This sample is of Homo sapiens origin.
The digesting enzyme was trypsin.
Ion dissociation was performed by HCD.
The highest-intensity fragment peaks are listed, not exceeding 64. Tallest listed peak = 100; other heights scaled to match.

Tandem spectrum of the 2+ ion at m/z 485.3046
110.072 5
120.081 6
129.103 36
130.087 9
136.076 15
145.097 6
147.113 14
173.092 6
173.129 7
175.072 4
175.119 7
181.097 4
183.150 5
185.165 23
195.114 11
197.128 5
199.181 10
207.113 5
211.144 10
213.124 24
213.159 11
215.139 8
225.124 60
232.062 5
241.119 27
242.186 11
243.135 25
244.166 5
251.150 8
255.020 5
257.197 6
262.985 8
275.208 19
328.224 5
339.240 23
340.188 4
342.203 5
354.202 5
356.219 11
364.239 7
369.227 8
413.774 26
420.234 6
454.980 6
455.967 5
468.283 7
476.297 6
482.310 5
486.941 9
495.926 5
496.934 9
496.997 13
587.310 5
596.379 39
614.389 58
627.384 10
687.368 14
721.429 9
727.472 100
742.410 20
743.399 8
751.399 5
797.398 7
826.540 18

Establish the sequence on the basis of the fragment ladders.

The neutral mass of the precursor (m/z 485.3046, 2+) is 968.595 Da.

y ions: C-terminus first, starting mass water plus a proton (19.018):
y1 147.113: +128.095 = K
y2 275.208: +128.095 = K
y 614.389: +339.181 = a gap, not read here
y 727.472: +113.083 = L/I
y 826.540: +99.068 = V
Gap between the last y ion and the whole peptide (MH+): 143.06 = T with the terminal +42.01

The b ions, taken from the N-terminus, build up from a proton (1.007):
b2 243.135: +242.128 = a mass that would fit E + L/I, or K + N
b3 356.219: +113.084 = L/I

The steps fix [Acetyl]-TVL[gap 339.181]KK, where a mass stands for residues that they leave open. L = Leu or Ile.

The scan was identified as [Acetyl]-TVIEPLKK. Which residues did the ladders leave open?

EPL accounts for the 339.181 gap (calc. 339.179).
Its calculated mass is 968.591 Da, and the precursor gives 968.595.

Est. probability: 0.98
Fragment matches: {"y6": 727.472, "b2-H2O": 225.124, "y5": 614.389, "y5-H2O": 596.379, "y1-H2O": 129.103, "y7^2+": 413.774, "b2": 243.135, "int. PLK": 339.240, "int. VI-CO": 185.165, "y2": 275.208, "y7": 826.540, "y1": 147.113, "b3": 356.219, "int. VI": 213.159, "int. LK": 242.186, "int. PL": 211.144, "y1-NH3": 130.087, "a2": 215.139, "y6^2+": 364.239, "int. EPLK": 468.283, "prec-H2O^2+": 476.297, "y2-H2O": 257.197, "int. PL-CO": 183.150, "a3": 328.224, "int. VIE": 342.203, "int. IEP": 340.188}